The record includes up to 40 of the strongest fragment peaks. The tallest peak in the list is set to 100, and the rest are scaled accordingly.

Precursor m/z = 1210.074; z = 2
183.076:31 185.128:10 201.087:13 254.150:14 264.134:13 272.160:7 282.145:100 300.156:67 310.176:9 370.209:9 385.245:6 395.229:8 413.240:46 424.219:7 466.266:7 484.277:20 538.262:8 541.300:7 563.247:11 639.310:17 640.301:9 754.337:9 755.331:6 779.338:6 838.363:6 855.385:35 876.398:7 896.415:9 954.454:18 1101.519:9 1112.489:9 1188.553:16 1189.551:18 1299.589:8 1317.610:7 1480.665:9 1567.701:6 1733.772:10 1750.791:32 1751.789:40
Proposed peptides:
1) [Acetyl]-ASVIAGQPSSYQSFVTDTNNYK (highly likely, 90%)
Modifications: acetylation on the N-terminus
Chemical formula: C106H159N27O38
Calculated mass: 2418.1339 Da
Matched intensity: 86%
Backbone bonds with an ion: 15 of 21
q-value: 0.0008
Species: Flavobacterium johnsoniae
Neutral mass: 2418.133 Da
Order not fixed by the main ion series: A1-S2, P8-Q12, Y21-K22
Fragment matches:
b2-H2O 183.076
internal IA 185.128
b2 201.087
a3 272.160
b3-H2O 282.145
b3 300.156
y2 310.176
internal IAGQ 370.209
a4 385.245
b4-H2O 395.229
b4 413.240
y3 424.219
b5-H2O 466.266
b5 484.277
y4 538.262
b6 541.300
internal PSSYQ 563.247
y5 639.310
y6 754.337
y7-NH3 838.363
y7 855.385
y8 954.454
y9 1101.519
y10 1188.553
y10 isotope 1189.551
y11-NH3 1299.589
y15-NH3 1733.772
y15 1750.791
y15 isotope 1751.789

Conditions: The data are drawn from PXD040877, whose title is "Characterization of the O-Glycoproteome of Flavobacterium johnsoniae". The sample originates from Flavobacterium johnsoniae UW101. Experimental condition: strain: UW101; extract: SDS-PAGE gel bands, trypsin digest. Peptides were produced with trypsin as the protease. Note that the instrument was Orbitrap Fusion Lumos.